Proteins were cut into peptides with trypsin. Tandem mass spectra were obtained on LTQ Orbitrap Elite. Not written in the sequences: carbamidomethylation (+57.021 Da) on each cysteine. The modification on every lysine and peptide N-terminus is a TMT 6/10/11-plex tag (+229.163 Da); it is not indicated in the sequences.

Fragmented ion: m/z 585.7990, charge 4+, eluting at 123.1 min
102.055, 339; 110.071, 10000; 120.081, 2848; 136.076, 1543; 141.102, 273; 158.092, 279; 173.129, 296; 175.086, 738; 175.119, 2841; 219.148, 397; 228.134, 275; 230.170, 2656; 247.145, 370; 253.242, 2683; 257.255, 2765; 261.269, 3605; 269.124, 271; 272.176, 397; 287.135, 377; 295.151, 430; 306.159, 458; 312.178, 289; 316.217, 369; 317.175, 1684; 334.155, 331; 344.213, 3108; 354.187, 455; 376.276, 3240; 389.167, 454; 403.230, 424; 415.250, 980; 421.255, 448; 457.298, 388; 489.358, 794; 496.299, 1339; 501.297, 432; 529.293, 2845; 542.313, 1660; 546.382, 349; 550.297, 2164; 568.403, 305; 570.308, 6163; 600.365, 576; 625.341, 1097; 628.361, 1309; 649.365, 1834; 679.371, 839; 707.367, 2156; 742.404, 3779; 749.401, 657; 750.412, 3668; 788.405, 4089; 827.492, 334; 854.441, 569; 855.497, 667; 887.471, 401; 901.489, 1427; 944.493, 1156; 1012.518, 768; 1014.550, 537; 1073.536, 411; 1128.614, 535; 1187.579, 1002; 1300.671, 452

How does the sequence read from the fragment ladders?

Precursor m/z = 585.7990, charge = 4+, neutral mass = 2339.167 Da.

y series, read from the C-terminus, starting from water plus a proton (19.018):
y1 175.119: +156.101 = R
y3 403.230: +228.111 = possibly D + L/I, or E + V, or M + P (order not shown)
y4 550.297: +147.067 = F
y5 649.365: +99.068 = V
y6 750.412: +101.047 = T
y7 887.471: +137.059 = H
y8 944.493: +57.022 = G
y9 1073.536: +129.043 = E
y10 1187.579: +114.043 = N
y11 1300.671: +113.092 = L/I
End of the y ladder to MH+: 1039.50 = a gap, not read here

We read the b series from the N-terminus, starting from a proton (1.007):
b1 344.213: +343.206 = N with the terminal +229.16
b3 570.308: +226.095 = possibly E + P (order not shown)
b4 707.367: +137.059 = H
b5 854.441: +147.074 = F

b 854.441 plus y 1300.671 differs from the neutral mass plus two protons by 186.07 = W

Combined: N[226.095 Da]HFWLNEGHTVF[228.111 Da]R. These steps give only the mass of each gap. Each L may be isoleucine.

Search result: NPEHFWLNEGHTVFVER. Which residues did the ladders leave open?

The gap of 226.095 is PE, calculated 226.095.
The gap of 228.111 is VE, calculated 228.111.
Total: 2339.165 Da calculated, 2339.167 Da from the precursor.

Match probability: 0.99
Fragment ions: {"immonium H": 110.071, "b3": 570.308, "y6": 750.412, "b1": 344.213, "immonium F": 120.081, "y1": 175.119, "whole tag": 230.170, "y4": 550.297, "b4": 707.367, "y5": 649.365, "a3": 542.313, "y8": 944.493, "y10": 1187.579, "a4": 679.371, "b5": 854.441, "int(FW-CO)": 306.159, "b4²⁺": 354.187, "y11": 1300.671, "y3": 403.230, "y9": 1073.536, "y7": 887.471, "int(VF-CO)": 219.148, "y2-NH3": 287.135, "int(VF)": 247.145, "a1": 316.217, "immonium E": 102.055, "int(FW)": 334.155, "y1-NH3": 158.092, "int(LN)": 228.134}